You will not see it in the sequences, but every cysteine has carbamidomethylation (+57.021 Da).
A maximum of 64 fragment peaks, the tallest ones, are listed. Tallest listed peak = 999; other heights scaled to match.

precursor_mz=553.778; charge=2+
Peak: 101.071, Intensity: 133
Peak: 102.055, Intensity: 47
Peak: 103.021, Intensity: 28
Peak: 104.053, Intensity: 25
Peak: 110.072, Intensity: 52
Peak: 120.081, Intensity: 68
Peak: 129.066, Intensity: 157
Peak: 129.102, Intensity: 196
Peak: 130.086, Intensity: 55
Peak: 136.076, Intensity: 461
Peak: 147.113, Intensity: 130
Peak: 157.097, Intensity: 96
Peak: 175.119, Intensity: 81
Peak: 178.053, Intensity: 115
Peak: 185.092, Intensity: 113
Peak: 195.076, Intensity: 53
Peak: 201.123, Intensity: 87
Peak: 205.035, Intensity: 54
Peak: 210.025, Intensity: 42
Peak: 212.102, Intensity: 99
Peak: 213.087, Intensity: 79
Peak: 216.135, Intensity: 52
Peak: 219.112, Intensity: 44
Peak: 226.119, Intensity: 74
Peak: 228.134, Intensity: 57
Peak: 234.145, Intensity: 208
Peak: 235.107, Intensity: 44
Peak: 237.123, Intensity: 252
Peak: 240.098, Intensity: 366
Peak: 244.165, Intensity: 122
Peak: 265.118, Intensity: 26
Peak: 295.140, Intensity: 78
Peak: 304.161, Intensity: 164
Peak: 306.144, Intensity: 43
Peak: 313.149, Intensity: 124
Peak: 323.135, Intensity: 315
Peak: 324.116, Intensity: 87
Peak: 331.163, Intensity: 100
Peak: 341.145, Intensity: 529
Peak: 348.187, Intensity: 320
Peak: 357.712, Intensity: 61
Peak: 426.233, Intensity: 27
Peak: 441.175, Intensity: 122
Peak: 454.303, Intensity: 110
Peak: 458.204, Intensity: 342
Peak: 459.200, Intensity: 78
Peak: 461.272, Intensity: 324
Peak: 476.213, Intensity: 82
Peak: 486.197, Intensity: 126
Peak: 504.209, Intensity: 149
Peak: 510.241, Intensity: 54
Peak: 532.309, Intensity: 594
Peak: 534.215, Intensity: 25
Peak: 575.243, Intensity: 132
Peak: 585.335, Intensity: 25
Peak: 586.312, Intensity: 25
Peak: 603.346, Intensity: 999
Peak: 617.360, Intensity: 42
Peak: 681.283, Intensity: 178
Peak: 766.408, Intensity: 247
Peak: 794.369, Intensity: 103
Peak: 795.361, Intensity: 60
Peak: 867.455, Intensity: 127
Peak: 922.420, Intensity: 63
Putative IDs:
#1 [Gln->pyro-Glu]-QQTYAALNSK, probability 0.99
Modifications: cyclisation to pyroglutamate on the N-terminus; Formula: C48H75N13O17; Monoisotopic mass: 1105.5404 Da; Intensity explained: 69%; Source protein: Ras GTPase-activating-like protein IQGAP1 (IQGAP1, P46940); Location: 1507-1516; Organism: Homo sapiens; Precursor neutral mass: 1105.541 Da; Order not shown by the fragments: Q1-Q2
Peak identities: 101.071 [immonium Q] | 129.102 [y1-H2O] | 130.086 [y1-NH3] | 136.076 [immonium Y] | 147.113 [y1] | 212.102 [a2] | 216.135 [y2-H2O] | 228.134 [int. LN] | 234.145 [y2] | 235.107 [int. YA] | 237.123 [int. TY-CO] | 240.098 [b2] | 265.118 [int. TY] | 306.144 [int. YAA] | 313.149 [a3] | 323.135 [b3-H2O] | 324.116 [b3-NH3] | 331.163 [y3-NH3] | 341.145 [b3] | 348.187 [y3] | 461.272 [y4] | 476.213 [a4] | 486.197 [b4-H2O] | 504.209 [b4] | 532.309 [y5] | 575.243 [b5] | 585.335 [y6-H2O] | 603.346 [y6] | 766.408 [y7] | 867.455 [y8]

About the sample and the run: The sample originates from Homo sapiens. Sample details: strain: HUVEC; material: endothelial cell lysate immunoprecipitate; genotype: p130Cas 15F mutant overexpression; treatment: VEGF; time: 30 min; extract: p130Cas IP; method: nanoLC-MS/MS Q Exactive, label-free DDA. Peptide fragmentation: HCD.